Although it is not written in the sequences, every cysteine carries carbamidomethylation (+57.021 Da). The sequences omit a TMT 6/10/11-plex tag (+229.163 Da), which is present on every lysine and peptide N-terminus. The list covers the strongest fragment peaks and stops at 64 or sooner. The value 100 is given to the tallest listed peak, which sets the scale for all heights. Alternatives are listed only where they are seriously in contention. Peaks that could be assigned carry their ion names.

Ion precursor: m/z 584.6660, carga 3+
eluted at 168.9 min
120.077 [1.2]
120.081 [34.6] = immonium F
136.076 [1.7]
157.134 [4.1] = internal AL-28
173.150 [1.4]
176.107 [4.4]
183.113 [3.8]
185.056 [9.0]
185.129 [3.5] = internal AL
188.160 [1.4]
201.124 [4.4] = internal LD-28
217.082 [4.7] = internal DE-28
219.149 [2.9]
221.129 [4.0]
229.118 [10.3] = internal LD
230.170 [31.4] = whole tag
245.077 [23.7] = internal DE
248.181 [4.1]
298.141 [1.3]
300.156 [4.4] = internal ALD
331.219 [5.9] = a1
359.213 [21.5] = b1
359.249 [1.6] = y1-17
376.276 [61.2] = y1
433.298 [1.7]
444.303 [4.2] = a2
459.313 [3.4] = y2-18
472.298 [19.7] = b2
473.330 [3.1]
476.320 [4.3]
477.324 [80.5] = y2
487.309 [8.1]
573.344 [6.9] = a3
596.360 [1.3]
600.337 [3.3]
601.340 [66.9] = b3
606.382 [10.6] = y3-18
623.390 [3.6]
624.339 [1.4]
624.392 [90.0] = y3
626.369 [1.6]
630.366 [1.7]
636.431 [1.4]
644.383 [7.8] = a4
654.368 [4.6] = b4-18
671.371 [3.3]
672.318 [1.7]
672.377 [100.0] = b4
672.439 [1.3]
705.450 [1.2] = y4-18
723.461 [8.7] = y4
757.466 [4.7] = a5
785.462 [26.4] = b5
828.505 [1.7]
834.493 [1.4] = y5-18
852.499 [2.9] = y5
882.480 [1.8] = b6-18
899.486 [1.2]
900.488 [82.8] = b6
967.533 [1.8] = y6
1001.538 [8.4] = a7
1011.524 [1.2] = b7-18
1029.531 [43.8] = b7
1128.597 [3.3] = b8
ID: ELEALDEVFTK [high]
Modified residues: only the fixed ones | Formula: C74[13C]8H132N14[15N]2O25 | Mass error: +0.2 ppm | Bonds covered: 10 of 10 | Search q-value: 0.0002 | Protein: Neudesin (NENF, Q9UMX5) | Protein positions: 121-131 | Residues the ladder does not order: none

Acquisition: Taxon: Homo sapiens. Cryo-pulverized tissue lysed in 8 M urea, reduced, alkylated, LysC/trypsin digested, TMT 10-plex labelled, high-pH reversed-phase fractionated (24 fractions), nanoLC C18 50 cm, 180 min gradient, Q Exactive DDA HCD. Sample details: material: lung tissue; clinical group: never-smoker lung adenocarcinoma without EGFR or ALK alteration; extract: tryptic peptides, high-pH reversed-phase fraction, global proteome; fraction: 9. Enzyme: trypsin. Mass spectrometer Q Exactive, fragmentation HCD.